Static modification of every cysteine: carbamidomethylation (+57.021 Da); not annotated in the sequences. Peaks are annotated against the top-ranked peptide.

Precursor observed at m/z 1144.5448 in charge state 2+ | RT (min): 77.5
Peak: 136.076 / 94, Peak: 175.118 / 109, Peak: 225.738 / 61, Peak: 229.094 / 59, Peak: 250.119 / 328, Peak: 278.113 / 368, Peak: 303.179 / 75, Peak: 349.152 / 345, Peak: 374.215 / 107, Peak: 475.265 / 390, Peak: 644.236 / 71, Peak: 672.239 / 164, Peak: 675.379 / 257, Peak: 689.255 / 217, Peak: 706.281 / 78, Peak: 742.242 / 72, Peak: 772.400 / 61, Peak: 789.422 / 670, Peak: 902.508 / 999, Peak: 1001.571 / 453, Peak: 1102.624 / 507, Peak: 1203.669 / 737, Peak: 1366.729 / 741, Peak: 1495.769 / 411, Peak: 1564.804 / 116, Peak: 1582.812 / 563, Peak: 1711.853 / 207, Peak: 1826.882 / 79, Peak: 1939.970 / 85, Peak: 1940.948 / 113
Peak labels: 136.076 Y immonium | 175.118 y1 | 229.094 NN internal | 250.119 a2 | 278.113 b2 | 303.179 y2 | 349.152 b3 | 374.215 y3 | 475.265 y4 | 675.379 y6 | 689.255 b6-NH3 | 706.281 b6 | 772.400 y7-NH3 | 789.422 y7 | 902.508 y8 | 1001.571 y9 | 1102.624 y10 | 1203.669 y11 | 1366.729 y12 | 1495.769 y13 | 1564.804 y14-H2O | 1582.812 y14 | 1711.853 y15
Peptide: NYANNESEYTTVINSITAQR (prob. 99%)
Modifications: none | Elemental formula: C96H150N28O37 | Explained intensity: 92% | Protein match: Pentacotripeptide-repeat region of PRORP domain-containing protein (LOC101251825, A0A3Q7FF67) | Location: 34-53 | Species: Solanum lycopersicum | Neutral mass: 2287.075 Da | Residues whose order the peaks leave open: N1-Y2, S15-I16

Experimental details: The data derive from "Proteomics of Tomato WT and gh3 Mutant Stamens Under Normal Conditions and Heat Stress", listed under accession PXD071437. The sample under study is from Solanum lycopersicum. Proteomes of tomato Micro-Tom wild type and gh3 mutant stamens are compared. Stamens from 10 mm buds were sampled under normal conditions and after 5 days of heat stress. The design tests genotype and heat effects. Stamens ground, lysed in SDT buffer, FASP tryptic digestion, nano-UPLC coupled to Q Exactive Plus orbitrap mass spectrometer. Sample details: strain: Micro-Tom; material: stamens from 10 mm floral buds. For digestion, trypsin was used.